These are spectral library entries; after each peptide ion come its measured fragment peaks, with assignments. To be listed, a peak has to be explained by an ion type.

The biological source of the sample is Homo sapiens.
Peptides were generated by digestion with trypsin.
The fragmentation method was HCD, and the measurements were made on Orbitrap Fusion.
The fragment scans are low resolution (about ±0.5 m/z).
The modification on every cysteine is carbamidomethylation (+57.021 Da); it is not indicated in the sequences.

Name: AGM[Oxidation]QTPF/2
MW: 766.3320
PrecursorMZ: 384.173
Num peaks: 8
120.1 55 imm(F)
129.1 20 b2
166.1 31 y1
263.1 100 y2
276.1 28 b3
404.2 8 b4
487.3 15 b5-H2O
505.3 17 b5
Confidence: 0.99